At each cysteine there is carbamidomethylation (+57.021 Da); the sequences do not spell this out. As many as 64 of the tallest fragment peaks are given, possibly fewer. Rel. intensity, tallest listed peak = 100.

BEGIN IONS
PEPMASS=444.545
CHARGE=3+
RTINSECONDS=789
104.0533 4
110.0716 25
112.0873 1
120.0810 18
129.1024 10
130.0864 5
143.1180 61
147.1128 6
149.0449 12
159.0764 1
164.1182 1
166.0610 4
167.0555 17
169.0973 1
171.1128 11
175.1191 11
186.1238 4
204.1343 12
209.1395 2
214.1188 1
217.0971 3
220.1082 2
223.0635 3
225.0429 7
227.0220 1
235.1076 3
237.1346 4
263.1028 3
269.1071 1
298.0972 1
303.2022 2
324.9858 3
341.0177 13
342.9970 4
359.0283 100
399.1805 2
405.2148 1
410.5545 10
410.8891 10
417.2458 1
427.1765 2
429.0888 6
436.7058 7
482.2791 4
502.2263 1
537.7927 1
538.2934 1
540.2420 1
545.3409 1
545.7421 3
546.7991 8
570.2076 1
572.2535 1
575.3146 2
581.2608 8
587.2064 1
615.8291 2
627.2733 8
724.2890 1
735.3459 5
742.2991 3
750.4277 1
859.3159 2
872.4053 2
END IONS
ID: GIASMHCSANVGK
Conf.: 99%
Could also be: none in contention
Modified residues: only the fixed ones | Monoisotopic mass: 1330.6122 Da | Matched intensity: 38% | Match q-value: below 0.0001 | From protein: Phosphoenolpyruvate carboxykinase (ATP) (pckA, B6EGP7) | Location: 227-239 | Taxon: Aliivibrio salmonicida | Precursor neutral mass: 1330.613 Da | Residues whose order the peaks leave open: G1-I2, S8-A9
Fragment ions: 104.05 (imm(M)) | 110.07 (imm(H)) | 129.10 (y1-H2O+) | 130.09 (y1-NH3+) | 143.12 (a2+) | 147.11 (y1+) | 171.11 (b2+) | 186.12 (y2-H2O+) | 204.13 (y2+) | 303.20 (y3+) | 417.25 (y4+) | 427.18 (ASMH internal) | 436.71 (y8++) | 502.23 (y9++) | 545.74 (y10++) | 572.25 (y11-H2O++) | 575.31 (y6+) | 581.26 (y11++) | 735.35 (y7+) | 872.41 (y8+)

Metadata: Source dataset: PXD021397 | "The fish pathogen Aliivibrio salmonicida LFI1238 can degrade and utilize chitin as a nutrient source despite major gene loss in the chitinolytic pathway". Source organism: Aliivibrio salmonicida LFI1238. Cultures in minimal medium with 1% beta-chitin harvested at mid-exponential phase; supernatant, pellet and chitin-bound fractions; BugBuster lysis, TCA precipitation, short SDS-gel cleanup, in-gel trypsin digestion, C18 ZipTip; label-free LC-MS/MS on Q Exactive. Sample conditions: strain: LFI1238; medium: minimal medium with 1% beta-chitin as sole carbon source; time: mid-exponential phase. Proteins were subjected to digestion with trypsin. The peptide ions were fragmented by HCD; the mass spectrometer was Q Exactive.